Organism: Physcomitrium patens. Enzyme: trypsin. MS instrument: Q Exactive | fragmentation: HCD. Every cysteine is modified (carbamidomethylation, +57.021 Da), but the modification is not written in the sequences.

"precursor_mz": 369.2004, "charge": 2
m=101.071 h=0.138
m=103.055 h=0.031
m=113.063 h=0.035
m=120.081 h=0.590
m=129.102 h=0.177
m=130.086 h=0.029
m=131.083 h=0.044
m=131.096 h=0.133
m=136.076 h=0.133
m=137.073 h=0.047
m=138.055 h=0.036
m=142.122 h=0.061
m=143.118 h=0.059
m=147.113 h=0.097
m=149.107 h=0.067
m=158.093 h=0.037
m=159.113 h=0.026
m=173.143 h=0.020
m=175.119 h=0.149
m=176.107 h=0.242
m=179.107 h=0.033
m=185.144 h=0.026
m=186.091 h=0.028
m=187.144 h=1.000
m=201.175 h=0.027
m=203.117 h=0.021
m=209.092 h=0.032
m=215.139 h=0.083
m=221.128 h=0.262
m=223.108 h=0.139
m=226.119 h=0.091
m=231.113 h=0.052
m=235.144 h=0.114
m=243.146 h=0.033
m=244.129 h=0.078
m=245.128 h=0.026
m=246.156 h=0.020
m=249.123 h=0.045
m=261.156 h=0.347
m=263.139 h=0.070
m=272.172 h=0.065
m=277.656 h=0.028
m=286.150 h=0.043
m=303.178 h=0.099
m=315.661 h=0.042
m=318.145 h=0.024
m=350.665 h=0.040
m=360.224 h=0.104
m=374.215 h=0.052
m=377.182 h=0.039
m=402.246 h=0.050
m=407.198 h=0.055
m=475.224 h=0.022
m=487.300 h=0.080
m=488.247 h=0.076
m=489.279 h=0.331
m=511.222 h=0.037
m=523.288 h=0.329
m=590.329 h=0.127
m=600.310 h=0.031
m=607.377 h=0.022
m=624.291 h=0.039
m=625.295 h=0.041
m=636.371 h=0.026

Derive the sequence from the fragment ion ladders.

The neutral mass of the precursor (m/z 369.2004, 2+) is 736.386 Da.

y ladder (C-terminus first), start = water + proton (19.018):
y1 175.119: +156.101 = R
y2 246.156: +71.037 = A
y3 303.178: +57.022 = G
y4 402.246: +99.068 = V
y5 489.279: +87.033 = S
y6 590.329: +101.050 = T
The gap from the last y ion to the whole peptide (MH+) is 147.06, which corresponds to F

The matched sequence, FTSVGAR, has a theoretical mass of 736.387 Da.

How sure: 99%
Fragment matches: 120.081 is Imm-F, 489.279 is y5, 221.128 is a2, 175.119 is y1, 590.329 is y6, 303.178 is y3, 226.119 is SVG-H2O internal, 244.129 is SVG internal, 231.113 is b2-H2O, 402.246 is y4, 249.123 is b2, 286.150 is y3-NH3, 158.093 is y1-NH3, 318.145 is b3-H2O, 246.156 is y2